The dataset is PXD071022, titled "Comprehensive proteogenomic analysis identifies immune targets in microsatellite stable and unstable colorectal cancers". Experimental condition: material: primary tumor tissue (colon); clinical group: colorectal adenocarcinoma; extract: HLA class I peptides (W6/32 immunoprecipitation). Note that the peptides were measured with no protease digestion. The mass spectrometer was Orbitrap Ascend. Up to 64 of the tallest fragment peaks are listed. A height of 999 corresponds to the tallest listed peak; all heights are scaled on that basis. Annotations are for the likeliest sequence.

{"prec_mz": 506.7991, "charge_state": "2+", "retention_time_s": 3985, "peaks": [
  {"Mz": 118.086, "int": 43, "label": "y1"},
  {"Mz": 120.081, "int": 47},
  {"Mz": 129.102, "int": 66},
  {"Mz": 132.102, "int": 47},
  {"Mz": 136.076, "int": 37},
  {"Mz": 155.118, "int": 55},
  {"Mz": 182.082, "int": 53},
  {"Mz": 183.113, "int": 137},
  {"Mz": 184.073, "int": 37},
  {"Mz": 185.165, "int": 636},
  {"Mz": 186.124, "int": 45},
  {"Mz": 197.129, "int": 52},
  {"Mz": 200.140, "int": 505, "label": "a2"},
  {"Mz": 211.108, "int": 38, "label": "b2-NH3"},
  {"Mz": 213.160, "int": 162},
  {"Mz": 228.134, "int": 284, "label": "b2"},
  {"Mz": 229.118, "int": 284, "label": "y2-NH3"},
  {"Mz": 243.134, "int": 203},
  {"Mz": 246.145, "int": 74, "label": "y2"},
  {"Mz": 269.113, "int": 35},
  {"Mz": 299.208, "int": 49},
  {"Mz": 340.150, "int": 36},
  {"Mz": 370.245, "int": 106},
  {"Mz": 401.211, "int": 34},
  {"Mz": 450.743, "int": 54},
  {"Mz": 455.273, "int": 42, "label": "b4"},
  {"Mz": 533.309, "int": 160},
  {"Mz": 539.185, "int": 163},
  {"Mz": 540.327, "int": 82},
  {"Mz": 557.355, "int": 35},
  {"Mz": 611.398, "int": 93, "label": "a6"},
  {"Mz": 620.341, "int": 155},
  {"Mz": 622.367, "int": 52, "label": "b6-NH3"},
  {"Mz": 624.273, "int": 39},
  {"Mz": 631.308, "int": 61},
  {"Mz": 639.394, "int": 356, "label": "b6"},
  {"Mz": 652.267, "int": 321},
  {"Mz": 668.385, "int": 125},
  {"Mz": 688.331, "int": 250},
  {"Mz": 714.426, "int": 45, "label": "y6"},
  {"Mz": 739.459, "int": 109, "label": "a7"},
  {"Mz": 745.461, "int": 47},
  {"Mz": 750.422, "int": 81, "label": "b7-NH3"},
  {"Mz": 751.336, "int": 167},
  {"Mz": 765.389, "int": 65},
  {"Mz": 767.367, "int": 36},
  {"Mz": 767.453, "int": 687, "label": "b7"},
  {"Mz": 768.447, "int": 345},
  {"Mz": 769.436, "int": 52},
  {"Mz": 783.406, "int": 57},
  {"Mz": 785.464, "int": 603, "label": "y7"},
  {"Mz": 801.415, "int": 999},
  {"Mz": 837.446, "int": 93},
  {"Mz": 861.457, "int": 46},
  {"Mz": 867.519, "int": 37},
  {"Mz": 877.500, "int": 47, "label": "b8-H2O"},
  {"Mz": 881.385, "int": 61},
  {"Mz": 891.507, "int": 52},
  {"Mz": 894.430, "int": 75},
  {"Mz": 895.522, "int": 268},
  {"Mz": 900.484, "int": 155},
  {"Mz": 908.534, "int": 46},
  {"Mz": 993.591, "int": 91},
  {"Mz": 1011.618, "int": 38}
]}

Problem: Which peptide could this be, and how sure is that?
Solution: NLARALQQV (0.99)
Likely also present: LVLGKAYSY (2+), giving y1 182.082, b2 213.160, y2 269.113, y5 631.308, y6 688.331, b7 745.461, y7 801.415, y8 900.484